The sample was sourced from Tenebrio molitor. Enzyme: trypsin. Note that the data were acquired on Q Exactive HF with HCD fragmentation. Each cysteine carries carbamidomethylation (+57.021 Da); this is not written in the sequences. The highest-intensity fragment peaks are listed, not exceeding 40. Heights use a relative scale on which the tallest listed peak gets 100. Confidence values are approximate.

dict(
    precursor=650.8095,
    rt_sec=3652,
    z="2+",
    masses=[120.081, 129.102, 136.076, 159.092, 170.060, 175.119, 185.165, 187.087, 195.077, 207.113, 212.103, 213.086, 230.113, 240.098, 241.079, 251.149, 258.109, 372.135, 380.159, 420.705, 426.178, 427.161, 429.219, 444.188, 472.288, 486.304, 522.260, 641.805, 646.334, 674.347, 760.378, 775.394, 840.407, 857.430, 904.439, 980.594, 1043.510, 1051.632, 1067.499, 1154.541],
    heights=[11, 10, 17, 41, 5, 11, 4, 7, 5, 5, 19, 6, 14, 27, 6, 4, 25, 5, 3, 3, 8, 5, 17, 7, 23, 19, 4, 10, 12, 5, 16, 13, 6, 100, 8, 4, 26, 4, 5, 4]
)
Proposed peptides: {"QEWPNCPTIR": "99%"}
PTMs: only the fixed ones
Elemental formula: C56H85N17O17S
Theoretical neutral mass: 1299.6030 Da
Precursor mass error: +1.1 ppm
Intensity explained: 73%
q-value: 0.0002
Marked peaks: imm W (159.092); y1 (175.119); int PN (212.103); a2 (230.113); b2-H2O (240.098); b2-NH3 (241.079); b2 (258.109); int PNC (372.135); y7-NH3++ (420.705); b3-H2O (426.178); b3-NH3 (427.161); y7++ (429.219); b3 (444.188); y4 (486.304); y8++ (522.260); precursor-H2O++ (641.805); y5 (646.334); y6 (760.378); y7-NH3 (840.407); y7 (857.430); y8 (1043.510); y9-H2O (1154.541)